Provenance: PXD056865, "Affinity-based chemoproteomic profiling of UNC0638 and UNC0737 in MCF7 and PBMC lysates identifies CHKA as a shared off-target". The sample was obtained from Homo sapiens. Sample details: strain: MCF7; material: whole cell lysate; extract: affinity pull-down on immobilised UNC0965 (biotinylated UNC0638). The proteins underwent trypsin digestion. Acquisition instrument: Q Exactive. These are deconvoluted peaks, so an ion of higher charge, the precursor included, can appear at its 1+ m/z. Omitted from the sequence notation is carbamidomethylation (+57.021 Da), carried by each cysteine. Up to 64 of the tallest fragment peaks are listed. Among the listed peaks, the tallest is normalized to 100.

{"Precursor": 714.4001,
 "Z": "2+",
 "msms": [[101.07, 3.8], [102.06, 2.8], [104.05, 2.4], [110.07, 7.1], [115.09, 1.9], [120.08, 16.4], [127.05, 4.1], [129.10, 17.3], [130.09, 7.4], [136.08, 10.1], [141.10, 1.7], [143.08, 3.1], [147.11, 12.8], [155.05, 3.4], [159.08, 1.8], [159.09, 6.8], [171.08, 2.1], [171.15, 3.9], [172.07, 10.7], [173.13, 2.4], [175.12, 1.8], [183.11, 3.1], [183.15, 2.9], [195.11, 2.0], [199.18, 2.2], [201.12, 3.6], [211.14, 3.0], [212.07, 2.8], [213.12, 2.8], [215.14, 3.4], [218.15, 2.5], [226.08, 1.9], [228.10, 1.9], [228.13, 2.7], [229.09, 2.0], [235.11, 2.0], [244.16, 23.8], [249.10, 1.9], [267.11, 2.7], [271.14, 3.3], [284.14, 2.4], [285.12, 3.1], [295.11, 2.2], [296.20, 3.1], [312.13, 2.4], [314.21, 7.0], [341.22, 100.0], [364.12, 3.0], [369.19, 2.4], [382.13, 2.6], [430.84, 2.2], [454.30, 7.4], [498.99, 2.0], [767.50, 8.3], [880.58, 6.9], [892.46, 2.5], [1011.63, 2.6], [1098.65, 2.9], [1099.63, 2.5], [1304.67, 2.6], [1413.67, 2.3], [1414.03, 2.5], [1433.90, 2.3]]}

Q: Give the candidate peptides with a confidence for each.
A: GNGTSMISLIIPPK - 99%

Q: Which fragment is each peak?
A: 147.11 is y1, 244.16 is y2, 341.22 is y3, 454.30 is y4, 767.50 is y7, 880.58 is y8, 1011.63 is y9, 1098.65 is y10, 172.07 is b2, 229.09 is b3, 129.10 is y1-H2O, 130.09 is y1-NH3, 155.05 is b2-NH3, 212.07 is b3-NH3, 312.13 is b4-H2O, 159.08 is GT internal, 173.13 is IS-CO internal, 183.11 is IS-H2O internal, 183.15 is IP-CO internal, 195.11 is PP internal, 201.12 is IS internal, 211.14 is IP internal, 296.20 is ISL-H2O internal, 314.21 is ISL internal, 104.05 is M immonium

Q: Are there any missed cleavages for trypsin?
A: Zero missed sites.